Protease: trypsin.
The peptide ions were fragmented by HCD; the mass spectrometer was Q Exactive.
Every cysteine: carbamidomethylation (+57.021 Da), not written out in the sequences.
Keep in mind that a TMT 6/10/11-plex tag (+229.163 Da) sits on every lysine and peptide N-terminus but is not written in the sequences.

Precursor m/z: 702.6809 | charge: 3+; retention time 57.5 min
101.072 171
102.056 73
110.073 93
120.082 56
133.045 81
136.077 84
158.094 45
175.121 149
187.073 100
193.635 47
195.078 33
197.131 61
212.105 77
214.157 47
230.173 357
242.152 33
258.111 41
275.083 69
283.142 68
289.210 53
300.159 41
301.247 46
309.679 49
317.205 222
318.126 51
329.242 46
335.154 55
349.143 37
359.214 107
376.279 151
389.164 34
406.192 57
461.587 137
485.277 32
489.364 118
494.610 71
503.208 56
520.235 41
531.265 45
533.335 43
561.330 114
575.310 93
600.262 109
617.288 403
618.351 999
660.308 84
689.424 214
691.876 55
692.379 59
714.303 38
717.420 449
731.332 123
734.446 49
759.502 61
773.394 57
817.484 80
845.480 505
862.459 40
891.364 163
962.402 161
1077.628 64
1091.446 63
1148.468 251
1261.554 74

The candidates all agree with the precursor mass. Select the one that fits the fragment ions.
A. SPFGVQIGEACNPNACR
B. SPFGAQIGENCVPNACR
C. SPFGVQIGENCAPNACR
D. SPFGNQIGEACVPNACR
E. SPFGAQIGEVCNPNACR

A fits best.

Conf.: 0.99
Annotation:
  175.121 y1
  335.154 y2
  406.192 y3
  520.235 y4
  617.288 y5
  731.332 y6
  891.364 y7
  962.402 y8
  1091.446 y9
  1148.468 y10
  1261.554 y11
  317.205 b1
  561.330 b3
  618.351 b4
  717.420 b5
  845.480 b6
  158.094 y1-NH3
  318.126 y2-NH3
  389.164 y3-NH3
  503.208 y4-NH3
  600.262 y5-NH3
  714.303 y6-NH3
  289.210 a1
  533.335 a3
  689.424 a5
  817.484 a6
  187.073 int. GE
  212.105 int. NP
  214.157 int. QI-CO
  242.152 int. QI
  258.111 int. GEA
  275.083 int. CN
  283.142 int. PNA
  300.159 int. IGE
  101.072 Q immonium
  102.056 E immonium
  120.082 F immonium
  133.045 C(cam) immonium
  230.173 intact tag